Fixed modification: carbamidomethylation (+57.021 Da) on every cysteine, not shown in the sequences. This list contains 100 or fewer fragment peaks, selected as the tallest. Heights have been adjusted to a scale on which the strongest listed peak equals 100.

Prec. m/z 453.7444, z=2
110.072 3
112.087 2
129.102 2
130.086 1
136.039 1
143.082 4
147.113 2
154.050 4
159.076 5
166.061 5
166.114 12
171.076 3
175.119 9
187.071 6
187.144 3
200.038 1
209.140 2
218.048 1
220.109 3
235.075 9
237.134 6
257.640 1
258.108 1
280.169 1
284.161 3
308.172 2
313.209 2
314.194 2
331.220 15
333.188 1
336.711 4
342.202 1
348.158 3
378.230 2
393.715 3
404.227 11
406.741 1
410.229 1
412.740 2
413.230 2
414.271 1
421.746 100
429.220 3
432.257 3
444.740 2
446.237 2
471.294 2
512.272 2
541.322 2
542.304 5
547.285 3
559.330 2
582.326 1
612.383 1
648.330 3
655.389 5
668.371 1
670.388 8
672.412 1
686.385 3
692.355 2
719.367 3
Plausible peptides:
* SM(ox)IIDRR (confidence 0.99)
Modified residues: oxidation on M2
Monoisotopic mass: 905.4753 Da
Error: -1.1 ppm
Source protein: Plectin (Plec, Q9QXS1)
Residues: 4336-4342
Organism: Mus musculus
Observed mass: 905.474 Da
Residues the ladder does not order: I4-D5
Fragment matches: immonium R-NH3 = 112.087, b2-CH4SO = 171.076, y1 = 175.119, b2 = 235.075, y4^2 = 280.169, b3-CH4SO = 284.161, y2-H2O = 313.209, y2-NH3 = 314.194, y2 = 331.220, y5^2 = 336.711, int IID = 342.202, b3 = 348.158, y6-CH4SO^2 = 378.230, y6^2 = 410.229, precursor-CH4SO^2 = 421.746, y3-NH3 = 429.220, precursor-H2O^2 = 444.740, b5-CH4SO = 512.272, y4-H2O = 541.322, y4-NH3 = 542.304, y4 = 559.330, y5-NH3 = 655.389, b6-CH4SO = 668.371, y5 = 672.412

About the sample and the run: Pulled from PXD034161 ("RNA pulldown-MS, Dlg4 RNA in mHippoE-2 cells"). Source species: Mus musculus. Biotinylated synthetic RNA baits (A or m6A) on streptavidin-agarose incubated with mHippoE-2 cell lysate, washed at least five times, eluted with free biotin; LC-MS/MS on Q Exactive HF. Recorded for this sample: strain: mHippoE-2; material: hippocampal cell line lysate; extract: RNA pulldown, streptavidin-agarose, biotin elution. Protein cleavage by trypsin. Instrument | Q Exactive HF.